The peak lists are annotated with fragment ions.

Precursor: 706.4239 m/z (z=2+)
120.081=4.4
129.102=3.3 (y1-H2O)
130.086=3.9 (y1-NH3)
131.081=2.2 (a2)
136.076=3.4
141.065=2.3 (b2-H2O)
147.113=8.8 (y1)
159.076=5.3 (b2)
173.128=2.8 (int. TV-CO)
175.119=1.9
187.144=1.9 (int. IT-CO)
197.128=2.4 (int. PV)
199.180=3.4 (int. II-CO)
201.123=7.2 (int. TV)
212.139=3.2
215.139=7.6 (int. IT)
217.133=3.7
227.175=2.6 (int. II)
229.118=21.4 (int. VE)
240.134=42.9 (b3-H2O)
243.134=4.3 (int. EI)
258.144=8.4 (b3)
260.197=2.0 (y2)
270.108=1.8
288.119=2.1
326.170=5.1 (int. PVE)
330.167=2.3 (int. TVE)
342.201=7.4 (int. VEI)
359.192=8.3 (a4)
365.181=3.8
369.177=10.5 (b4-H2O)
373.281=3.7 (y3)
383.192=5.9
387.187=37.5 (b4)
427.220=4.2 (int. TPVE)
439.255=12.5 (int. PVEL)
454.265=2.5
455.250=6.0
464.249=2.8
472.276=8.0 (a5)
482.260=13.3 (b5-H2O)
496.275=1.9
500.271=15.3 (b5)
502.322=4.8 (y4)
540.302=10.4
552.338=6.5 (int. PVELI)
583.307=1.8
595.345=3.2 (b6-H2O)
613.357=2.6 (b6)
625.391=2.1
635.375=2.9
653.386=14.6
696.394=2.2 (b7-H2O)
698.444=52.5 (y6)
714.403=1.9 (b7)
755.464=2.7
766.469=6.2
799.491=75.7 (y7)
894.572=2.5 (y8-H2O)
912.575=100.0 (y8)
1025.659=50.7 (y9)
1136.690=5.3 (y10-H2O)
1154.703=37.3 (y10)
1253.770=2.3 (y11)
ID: GTVEIITPVELIK - high
Intensity explained: 88% | Measured neutral mass: 1410.833 Da | Stretches of unproven order: G1-T2, P8-V9

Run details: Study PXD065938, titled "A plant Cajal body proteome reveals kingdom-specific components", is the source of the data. The sample originates from Nicotiana benthamiana. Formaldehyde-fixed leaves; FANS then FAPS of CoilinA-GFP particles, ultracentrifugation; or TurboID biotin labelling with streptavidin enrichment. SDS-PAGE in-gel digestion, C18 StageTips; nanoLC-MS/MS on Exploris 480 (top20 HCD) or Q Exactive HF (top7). Experimental condition: material: leaf nuclear fractions and isolated Cajal bodies; extract: fluorescence-activated sorted nuclei and particles, crosslink reversed; method: label-free, Orbitrap Exploris 480, top20 HCD; pooled peak list. The proteins had been digested by trypsin. Where isotope peaks gave a fragment's charge, it was converted to its singly charged m/z.